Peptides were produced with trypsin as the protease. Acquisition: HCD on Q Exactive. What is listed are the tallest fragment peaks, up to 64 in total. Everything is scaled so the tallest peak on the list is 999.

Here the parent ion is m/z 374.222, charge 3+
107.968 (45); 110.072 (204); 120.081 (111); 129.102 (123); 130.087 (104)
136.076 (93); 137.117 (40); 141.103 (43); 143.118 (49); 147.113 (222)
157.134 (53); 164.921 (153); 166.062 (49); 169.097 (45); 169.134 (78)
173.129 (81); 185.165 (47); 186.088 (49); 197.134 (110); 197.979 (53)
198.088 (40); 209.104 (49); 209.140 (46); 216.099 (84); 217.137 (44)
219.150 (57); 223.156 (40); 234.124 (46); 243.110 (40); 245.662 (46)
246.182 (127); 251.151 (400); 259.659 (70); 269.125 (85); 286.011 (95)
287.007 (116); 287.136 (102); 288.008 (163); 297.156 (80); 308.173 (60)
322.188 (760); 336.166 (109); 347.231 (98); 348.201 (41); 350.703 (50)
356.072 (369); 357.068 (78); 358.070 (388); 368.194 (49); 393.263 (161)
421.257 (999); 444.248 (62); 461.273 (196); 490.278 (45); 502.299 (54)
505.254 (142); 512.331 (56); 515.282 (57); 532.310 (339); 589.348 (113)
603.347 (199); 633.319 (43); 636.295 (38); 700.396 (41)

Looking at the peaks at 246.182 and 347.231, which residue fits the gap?
The distance between the peaks is 101.049, which fits the residue mass of threonine (T), 101.048.

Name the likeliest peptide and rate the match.
LHAVPAANTVK
How sure: very high
Competing matches: none in contention

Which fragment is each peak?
{"b_4": 421.257, "b_3": 322.188, "b_2": 251.151, "y_5": 532.310, "y_1": 147.113, "H immonium": 110.072, "y_6": 603.347, "y_4": 461.273, "a_4": 393.263, "y_2": 246.182, "y_1-H2O": 129.102, "b_6": 589.348, "y_1-NH3": 130.087, "internal-ANT": 287.136, "y_3": 347.231, "internal-ANT-H2O": 269.125, "internal-NT": 216.099, "b_5++": 259.659, "y_4-NH3": 444.248, "internal-HAV": 308.173, "y_5-NH3": 515.282, "y_7++": 350.703, "internal-HA": 209.104, "internal-AN": 186.088, "internal-PA": 169.097, "internal-PA-CO": 141.103, "y_7": 700.396, "a_2": 223.156, "internal-NT-H2O": 198.088}

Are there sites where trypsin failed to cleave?
Missed sites: 0.

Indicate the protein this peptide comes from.
Fibroblast growth factor receptor 2 (FGFR2, P21802), residues 166 to 176.

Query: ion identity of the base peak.
Peak m/z 421.257 -> b_4: the first 4 residues (LHAV), charge 1+.

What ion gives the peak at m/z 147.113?
The ion y_1 gives the peak at m/z 147.113; it corresponds to the last residue (K), charge 1+.